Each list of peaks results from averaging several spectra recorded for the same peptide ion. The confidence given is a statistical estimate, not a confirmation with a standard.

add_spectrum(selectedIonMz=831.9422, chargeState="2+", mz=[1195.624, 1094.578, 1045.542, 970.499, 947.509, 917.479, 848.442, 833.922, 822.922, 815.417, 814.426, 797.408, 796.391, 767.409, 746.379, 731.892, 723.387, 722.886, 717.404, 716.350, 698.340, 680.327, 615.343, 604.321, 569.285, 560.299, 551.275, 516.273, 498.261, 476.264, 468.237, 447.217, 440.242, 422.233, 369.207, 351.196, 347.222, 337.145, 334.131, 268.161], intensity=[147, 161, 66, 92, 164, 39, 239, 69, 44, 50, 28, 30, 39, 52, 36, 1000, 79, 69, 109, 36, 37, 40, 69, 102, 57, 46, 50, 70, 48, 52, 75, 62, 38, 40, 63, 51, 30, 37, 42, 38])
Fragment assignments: int PGL 268.161; b4-H2O 337.145; y3 347.222; int PGLT 369.207; a5 440.242; b5 468.237; y4 476.264; int PGLTF 516.273; b6-H2O 551.275; b6 569.285; y5 604.321; int PGLTFV 615.343; b7-H2O 698.340; b7 716.350; y6 717.404; y13-H2O++ 722.886; y13-H2O++ iso1 723.387; y13++ 731.892; y14++ 767.409; b8-H2O 797.408; b8 815.417; parent-H2O++ 822.922; y7 848.442; y8 947.509; y9 1094.578; y10 1195.624
Best hit: EAPGLTFVMLQESLK
Confidence: confident
Stretches of unproven order: P3-L5, S13-K15

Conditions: Sampled organism(s): Zea mays. The fragmentation method was CID.